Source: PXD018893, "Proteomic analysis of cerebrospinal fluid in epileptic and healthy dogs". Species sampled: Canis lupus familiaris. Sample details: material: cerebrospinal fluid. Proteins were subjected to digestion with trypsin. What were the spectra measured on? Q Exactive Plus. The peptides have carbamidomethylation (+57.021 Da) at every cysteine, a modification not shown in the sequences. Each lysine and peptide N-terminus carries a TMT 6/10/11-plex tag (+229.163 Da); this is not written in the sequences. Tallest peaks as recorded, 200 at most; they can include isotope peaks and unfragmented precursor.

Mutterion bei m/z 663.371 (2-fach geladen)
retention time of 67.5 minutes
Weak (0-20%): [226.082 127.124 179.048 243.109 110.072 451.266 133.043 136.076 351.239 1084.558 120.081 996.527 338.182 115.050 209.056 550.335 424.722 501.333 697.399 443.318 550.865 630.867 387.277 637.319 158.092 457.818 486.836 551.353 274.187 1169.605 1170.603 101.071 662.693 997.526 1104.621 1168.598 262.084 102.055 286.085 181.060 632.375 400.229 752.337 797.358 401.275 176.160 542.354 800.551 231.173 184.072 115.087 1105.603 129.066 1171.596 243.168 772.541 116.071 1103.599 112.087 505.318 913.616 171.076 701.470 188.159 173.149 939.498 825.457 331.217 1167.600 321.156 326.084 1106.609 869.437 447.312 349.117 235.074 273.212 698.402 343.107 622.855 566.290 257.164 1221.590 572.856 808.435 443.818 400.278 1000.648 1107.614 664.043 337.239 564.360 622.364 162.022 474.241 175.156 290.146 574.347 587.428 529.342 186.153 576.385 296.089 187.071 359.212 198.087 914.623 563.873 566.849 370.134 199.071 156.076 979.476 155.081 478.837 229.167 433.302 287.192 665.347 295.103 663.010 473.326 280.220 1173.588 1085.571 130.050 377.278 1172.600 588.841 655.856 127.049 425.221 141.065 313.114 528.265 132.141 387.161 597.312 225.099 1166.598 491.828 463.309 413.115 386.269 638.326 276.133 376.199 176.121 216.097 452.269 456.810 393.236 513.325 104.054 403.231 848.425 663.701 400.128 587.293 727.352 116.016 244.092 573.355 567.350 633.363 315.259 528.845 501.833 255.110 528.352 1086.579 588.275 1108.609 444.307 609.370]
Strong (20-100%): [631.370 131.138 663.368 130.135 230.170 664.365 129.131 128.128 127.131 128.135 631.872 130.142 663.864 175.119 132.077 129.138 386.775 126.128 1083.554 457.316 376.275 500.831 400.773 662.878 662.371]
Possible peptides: {"KNVLSM[+15.9949]C": 0.80}
Measured neutral mass: 1324.727 Da
Marked peaks: 631.370 (parent-CH4SO++); 131.138 (reporter ion); 663.368 (parent++); 130.135 (reporter ion); 230.170 (intact tag); 664.365 (parent++ iso2); 129.131 (reporter ion); 128.128 (reporter ion); 127.131 (reporter ion); 128.135 (reporter ion); 631.872 (parent-CH4SO++ iso1); 130.142 (reporter ion); 663.864 (parent++ iso1); 129.138 (reporter ion); 126.128 (reporter ion); 457.316 (b4++); 500.831 (b5++); 127.124 (reporter ion); 179.048 (y1+); 133.043 (imm C(cam)); 501.333 (b5++ iso1); 457.818 (b4++ iso1); 262.084 (y2-CH4SO+); 632.375 (parent-CH4SO++ iso2); 231.173 (intact tag iso1); 772.541 (a3+); 913.616 (b4+); 701.470 (b2+); 326.084 (y2+); 349.117 (y3-CH4SO+); 1000.648 (b5+); 574.347 (b6++); 587.428 (b1+); 914.623 (b4+ iso1); 132.141 (reporter ion iso1); 491.828 (b5-H2O++); 413.115 (y3+); 104.054 (imm M); 501.833 (b5++ iso2)